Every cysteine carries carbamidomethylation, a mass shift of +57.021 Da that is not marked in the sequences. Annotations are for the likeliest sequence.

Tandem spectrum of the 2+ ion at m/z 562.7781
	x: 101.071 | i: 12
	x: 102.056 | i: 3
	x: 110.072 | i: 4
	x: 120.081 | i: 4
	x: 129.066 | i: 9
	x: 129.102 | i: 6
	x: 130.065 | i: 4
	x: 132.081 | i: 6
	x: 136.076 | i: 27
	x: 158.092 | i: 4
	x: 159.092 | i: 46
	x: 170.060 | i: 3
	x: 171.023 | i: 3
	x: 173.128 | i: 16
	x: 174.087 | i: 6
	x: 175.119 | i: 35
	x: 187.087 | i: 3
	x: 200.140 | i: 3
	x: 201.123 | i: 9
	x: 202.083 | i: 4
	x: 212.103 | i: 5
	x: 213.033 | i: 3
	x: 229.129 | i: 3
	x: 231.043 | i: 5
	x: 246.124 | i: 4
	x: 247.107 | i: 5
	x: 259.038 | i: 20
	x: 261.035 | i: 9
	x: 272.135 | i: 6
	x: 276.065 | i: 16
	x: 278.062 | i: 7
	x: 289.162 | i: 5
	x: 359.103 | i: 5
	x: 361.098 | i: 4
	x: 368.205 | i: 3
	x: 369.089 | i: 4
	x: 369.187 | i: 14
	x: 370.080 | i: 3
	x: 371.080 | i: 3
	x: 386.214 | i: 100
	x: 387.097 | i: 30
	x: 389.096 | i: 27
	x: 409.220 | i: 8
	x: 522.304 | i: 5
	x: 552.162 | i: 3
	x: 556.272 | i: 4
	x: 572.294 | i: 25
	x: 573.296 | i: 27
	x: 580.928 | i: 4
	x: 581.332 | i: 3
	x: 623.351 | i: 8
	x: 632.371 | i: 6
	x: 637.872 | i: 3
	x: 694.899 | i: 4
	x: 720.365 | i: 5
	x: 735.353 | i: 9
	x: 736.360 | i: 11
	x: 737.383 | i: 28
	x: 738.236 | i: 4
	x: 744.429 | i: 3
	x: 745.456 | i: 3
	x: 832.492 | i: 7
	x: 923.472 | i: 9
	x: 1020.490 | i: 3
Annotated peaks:
ion	m/z
y1	175.119
y3	409.220
y4	522.304
y5	623.351
y7	923.472
b2	202.083
y1-17	158.092
y6-17	720.365
a2	174.087
F immonium	120.081
W immonium	159.092
Rank 1: NSWNTISFR - 99%
Modifications: none | Molecular formula: C50H73N15O15 | Precursor error: +0.5 ppm | Explained intensity: 20% | Bonds covered: 5 of 8 | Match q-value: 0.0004 | Protein match: Contactin-associated protein 1 (Cntnap1, P97846) | Protein positions: 784-792 | Organism: Rattus norvegicus | Residues whose order the peaks leave open: N1-S2, W3-N4, S7-F8

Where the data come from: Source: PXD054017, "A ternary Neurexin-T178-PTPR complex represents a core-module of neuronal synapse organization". Organisms in this study: Mus musculus and Rattus norvegicus. Digested with trypsin.